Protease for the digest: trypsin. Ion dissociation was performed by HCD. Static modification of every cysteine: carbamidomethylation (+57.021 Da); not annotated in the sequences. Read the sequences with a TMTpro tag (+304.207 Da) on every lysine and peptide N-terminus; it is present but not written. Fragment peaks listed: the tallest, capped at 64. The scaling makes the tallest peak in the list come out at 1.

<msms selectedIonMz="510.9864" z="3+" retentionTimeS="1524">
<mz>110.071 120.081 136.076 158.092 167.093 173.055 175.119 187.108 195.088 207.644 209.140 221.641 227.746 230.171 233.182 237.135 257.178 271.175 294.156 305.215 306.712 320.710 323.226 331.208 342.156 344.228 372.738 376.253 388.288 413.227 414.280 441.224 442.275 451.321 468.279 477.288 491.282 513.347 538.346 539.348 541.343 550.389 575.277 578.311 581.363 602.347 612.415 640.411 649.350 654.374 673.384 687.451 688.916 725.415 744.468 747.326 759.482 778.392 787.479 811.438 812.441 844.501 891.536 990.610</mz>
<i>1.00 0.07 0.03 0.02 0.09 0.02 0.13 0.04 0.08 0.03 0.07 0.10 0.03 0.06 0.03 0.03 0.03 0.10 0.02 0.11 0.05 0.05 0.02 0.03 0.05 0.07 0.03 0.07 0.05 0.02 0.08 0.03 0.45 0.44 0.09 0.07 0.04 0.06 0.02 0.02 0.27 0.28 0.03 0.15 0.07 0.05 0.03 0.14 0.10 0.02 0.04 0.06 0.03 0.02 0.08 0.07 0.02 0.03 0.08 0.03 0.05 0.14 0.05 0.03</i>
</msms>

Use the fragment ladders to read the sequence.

The uncharged mass of the precursor at m/z 510.9864 (3+) is 1529.937 Da.

y ions: C-terminus first, starting mass water plus a proton (19.018):
y1 451.321: +432.303 = K(+304.21)
y2 550.389: +99.068 = V
y3 687.451: +137.062 = H
y4 744.468: +57.017 = G
y5 891.536: +147.068 = F
y6 990.610: +99.074 = V
MH+ - last y ion: 540.33 = a gap that may be H + V, after taking off the terminal +304.21 (this step gives no order)

Series: b; read from: N-terminus; start: a proton (1.007):
b1 442.275: +441.268 = H with the terminal +304.21
b2 541.343: +99.068 = V
b3 640.411: +99.068 = V
b4 787.479: +147.068 = F
b5 844.501: +57.022 = G
Mass difference, last b ion to MH+ minus H2O: 668.43 = an unresolved gap

The sequence assigned to this spectrum is HVVFGHVK, and its computed mass is 1529.933 Da.

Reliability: secure
Fragment matches:
  110.07 Imm-H
  120.08 Imm-F
  167.09 internal GH-CO
  195.09 internal GH
  209.14 internal HV-CO
  221.64 b1 2+
  237.14 internal HV
  271.18 b2 2+
  294.16 internal GHV
  305.22 cleaved tag
  320.71 b3 2+
  342.16 internal FGH
  344.23 y3 2+
  372.74 y4 2+
  414.28 a1
  441.22 internal VFGH
  442.28 b1
  451.32 y1
  491.28 b6 2+
  513.35 a2
  541.34 b2
  550.39 y2
  612.42 a3
  640.41 b3
  687.45 y3
  744.47 y4
  759.48 a4
  787.48 b4
  844.50 b5
  891.54 y5
  990.61 y6